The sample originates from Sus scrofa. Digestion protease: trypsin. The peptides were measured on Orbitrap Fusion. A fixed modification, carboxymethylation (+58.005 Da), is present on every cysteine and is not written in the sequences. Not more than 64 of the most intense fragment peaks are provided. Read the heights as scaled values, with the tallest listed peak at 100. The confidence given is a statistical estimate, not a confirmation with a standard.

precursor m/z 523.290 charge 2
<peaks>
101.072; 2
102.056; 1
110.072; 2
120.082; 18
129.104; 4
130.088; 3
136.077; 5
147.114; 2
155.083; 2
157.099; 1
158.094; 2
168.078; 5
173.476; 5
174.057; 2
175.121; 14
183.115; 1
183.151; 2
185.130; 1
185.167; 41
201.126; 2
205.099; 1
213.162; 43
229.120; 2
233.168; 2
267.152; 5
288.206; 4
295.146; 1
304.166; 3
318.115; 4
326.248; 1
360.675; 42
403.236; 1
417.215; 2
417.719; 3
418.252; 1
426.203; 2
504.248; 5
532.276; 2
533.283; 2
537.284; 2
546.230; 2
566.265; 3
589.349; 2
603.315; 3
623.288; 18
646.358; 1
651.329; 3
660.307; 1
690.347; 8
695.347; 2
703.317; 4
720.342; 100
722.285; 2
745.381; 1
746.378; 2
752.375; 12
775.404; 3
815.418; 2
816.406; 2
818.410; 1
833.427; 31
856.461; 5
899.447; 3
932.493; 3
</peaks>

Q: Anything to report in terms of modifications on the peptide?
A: Yes. To report: dioxidation on M6.

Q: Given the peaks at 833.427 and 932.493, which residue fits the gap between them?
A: The gap comes to 99.066. The residue that fits is valine (V), residue mass 99.068.

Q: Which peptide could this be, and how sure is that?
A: LVLPGM(diox)VER (confidence 0.85)

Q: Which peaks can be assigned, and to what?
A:
* 175.12 = y1
* 304.17 = y2
* 403.24 = y3
* 566.27 = y4
* 623.29 = y5
* 720.34 = y6
* 360.68 = y6^2
* 833.43 = y7
* 417.22 = y7^2
* 932.49 = y8
* 213.16 = b2
* 326.25 = b3
* 158.09 = y1-NH3
* 703.32 = y6-NH3
* 815.42 = y7-H2O
* 816.41 = y7-NH3
* 185.17 = a2
* 155.08 = internal PG
* 201.13 = internal VE-CO
* 229.12 = internal VE
* 318.12 = internal PGM(diox)
* 546.23 = internal PGM(diox)VE
* 102.06 = imm E